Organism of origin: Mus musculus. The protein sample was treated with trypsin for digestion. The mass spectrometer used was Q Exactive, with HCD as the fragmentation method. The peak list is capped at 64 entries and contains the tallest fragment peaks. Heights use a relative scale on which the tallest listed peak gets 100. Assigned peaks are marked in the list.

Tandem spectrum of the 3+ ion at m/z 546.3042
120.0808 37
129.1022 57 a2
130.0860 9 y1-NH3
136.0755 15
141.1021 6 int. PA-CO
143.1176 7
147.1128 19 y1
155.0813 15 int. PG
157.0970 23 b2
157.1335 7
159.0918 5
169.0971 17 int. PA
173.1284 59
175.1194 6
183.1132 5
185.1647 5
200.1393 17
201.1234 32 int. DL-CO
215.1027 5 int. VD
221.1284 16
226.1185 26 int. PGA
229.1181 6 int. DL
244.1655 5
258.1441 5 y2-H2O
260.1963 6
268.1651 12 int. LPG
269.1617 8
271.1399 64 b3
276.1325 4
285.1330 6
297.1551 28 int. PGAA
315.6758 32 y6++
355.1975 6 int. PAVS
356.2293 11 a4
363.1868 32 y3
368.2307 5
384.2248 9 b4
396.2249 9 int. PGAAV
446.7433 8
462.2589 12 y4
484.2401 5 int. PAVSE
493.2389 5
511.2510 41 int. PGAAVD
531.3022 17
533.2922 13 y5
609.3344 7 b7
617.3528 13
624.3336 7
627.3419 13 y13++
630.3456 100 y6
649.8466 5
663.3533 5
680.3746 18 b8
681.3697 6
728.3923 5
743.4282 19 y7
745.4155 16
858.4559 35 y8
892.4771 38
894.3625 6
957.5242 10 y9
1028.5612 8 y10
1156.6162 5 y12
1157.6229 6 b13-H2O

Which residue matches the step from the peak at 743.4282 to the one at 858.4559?
A gap of 115.0277 fits aspartate (D), residue mass 115.0269.

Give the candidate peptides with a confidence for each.
GVNLPGAAVDLPAVSEK
How sure: 0.99

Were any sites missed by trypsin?
It has none.

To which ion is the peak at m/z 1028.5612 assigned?
The ion y10 gives the peak at m/z 1028.5612; it corresponds to the last 10 residues (AVDLPAVSEK), charge 1+.

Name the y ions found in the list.
y1, y3, y4, y5, y6, y7, y8, y9, y10, y12 and y13.